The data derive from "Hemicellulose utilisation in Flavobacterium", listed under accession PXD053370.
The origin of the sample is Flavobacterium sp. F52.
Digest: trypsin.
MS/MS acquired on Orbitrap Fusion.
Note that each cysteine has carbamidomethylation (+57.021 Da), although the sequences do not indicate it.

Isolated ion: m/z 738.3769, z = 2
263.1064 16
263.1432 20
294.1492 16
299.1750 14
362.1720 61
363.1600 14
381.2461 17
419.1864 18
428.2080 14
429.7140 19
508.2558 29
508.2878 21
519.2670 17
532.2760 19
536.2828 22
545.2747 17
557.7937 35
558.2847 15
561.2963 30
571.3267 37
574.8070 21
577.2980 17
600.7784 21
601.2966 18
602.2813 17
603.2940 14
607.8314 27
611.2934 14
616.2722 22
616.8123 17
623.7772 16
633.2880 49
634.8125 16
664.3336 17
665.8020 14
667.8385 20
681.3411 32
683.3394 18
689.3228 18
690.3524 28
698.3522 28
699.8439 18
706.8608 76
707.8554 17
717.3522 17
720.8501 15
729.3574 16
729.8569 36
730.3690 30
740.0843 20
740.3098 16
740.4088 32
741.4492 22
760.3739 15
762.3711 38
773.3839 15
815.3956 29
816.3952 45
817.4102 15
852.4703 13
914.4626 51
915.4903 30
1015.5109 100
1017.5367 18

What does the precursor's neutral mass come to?
1474.739 Da, which is the difference m/z − 1.00728 multiplied by 2.

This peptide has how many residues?
Number of residues: 13.

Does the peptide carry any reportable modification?
No reportable modification.

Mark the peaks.
571.3267 [y5]; 815.3956 [y7]; 914.4626 [y8]; 1015.5109 [y9]; 508.2558 [y9 2+]; 557.7937 [y10 2+]; 362.1720 [b3]; 683.3394 [y6-NH3]; 729.8569 [parent-NH3 2+]

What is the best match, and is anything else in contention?
#1 FDVVTVDENGRPK (very high, 99%)

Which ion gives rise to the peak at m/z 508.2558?
The peak at m/z 508.2558 is y9 2+: the last 9 residues (TVDENGRPK), charge 2+.

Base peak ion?
The signal at m/z 1015.5109 is annotated y9: the last 9 residues (TVDENGRPK), charge 1+.